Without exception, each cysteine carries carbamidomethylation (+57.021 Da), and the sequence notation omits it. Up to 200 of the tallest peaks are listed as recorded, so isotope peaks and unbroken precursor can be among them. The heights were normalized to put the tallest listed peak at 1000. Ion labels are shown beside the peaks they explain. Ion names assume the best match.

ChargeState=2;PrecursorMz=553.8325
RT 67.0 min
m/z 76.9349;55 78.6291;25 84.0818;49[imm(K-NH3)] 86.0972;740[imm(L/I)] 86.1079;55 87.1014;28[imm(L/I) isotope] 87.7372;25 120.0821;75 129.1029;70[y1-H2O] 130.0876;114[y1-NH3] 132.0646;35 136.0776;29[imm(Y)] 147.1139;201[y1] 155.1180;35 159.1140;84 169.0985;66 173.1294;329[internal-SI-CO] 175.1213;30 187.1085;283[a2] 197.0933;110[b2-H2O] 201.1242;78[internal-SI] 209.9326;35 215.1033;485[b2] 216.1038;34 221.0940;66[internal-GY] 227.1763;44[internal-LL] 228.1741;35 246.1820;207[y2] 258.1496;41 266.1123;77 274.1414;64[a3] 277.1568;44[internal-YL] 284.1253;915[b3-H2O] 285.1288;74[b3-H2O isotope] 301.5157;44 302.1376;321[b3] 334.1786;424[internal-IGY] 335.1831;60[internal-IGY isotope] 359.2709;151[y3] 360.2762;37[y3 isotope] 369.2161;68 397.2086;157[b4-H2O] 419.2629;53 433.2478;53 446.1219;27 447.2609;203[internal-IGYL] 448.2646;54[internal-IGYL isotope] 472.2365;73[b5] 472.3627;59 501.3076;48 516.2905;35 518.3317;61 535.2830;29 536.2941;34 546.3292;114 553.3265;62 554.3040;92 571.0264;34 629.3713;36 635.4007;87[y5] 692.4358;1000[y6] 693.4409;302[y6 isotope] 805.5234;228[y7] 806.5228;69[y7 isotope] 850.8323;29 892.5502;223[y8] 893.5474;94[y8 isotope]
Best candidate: [Formyl]-SVSIGYLLVK
Reliability: good
Source protein: Collagen alpha-2(IV) chain (COL4A2, P08572)
Position in protein: 1485-1494
Observed mass: 1105.650 Da
Order not shown by the fragments: S1-V2, Y6-L7

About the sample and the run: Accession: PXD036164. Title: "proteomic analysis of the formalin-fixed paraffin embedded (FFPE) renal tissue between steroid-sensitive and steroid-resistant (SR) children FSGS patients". organism=Homo sapiens. Sample details: material: kidney biopsy, formalin-fixed paraffin-embedded; clinical group: focal segmental glomerulosclerosis (children). Peptides were generated by digestion with trypsin. Mass spectrometer Q Exactive HF, fragmentation HCD.